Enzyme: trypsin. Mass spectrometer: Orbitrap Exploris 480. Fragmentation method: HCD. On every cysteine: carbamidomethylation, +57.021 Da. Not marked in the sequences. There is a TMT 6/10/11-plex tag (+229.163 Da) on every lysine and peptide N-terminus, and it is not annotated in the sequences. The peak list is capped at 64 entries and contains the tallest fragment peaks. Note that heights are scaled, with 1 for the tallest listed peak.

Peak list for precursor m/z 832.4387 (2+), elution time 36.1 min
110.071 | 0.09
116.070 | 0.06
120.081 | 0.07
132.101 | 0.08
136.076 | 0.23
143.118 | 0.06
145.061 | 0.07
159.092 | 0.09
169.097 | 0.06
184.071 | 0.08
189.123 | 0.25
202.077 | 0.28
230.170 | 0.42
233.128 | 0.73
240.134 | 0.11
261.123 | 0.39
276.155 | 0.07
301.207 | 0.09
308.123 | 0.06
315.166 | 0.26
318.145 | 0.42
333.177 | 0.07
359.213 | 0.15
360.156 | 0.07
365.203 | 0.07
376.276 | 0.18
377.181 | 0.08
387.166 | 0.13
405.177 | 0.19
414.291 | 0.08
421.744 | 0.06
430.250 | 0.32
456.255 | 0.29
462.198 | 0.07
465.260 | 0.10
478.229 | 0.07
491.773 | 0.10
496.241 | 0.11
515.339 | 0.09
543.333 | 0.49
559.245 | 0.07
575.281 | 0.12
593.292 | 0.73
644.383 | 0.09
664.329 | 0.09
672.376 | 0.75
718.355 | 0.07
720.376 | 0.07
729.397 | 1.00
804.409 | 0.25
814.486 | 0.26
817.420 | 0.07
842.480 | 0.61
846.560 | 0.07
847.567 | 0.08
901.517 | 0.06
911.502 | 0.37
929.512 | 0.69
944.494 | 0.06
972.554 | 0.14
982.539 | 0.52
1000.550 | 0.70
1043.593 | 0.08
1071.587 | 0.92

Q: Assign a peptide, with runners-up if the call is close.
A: EAIEGISAAPYGSGL
ID confidence: 99%

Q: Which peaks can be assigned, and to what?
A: 132.101 y1 +L, 189.123 y2 +G, 276.155 y3 +S, 333.177 y4 +G, 496.241 y5 +Y, 593.292 y6 +P, 664.329 y7 +A, 359.213 b1 +E, 430.250 b2 +A, 543.333 b3 +I, 672.376 b4 +E, 729.397 b5 +G, 842.480 b6 +I, 929.512 b7 +S, 1000.550 b8 +A, 1071.587 b9 +A, 315.166 y4-H2O, 478.229 y5-H2O, 575.281 y6-H2O, 911.502 b7-H2O, 982.539 b8-H2O, 515.339 a3, 644.383 a4, 814.486 a6, 901.517 a7, 972.554 a8, 1043.593 a9, 145.061 int. GS, 169.097 int. AP, 233.128 int. PY-CO, 240.134 int. AAP, 261.123 int. PY, 308.123 int. YGS, 318.145 int. PYG, 405.177 int. PYGS, 462.198 int. PYGSG, 136.076 immonium Y, 230.170 intact tag

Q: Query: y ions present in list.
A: y1, y2, y3, y4, y5, y6 and y7.

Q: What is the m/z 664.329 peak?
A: The peak at m/z 664.329 is assigned to y7, which represents the last 7 residues (APYGSGL), charge 1+.

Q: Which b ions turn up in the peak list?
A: b1, b2, b3, b4, b5, b6, b7, b8 and b9.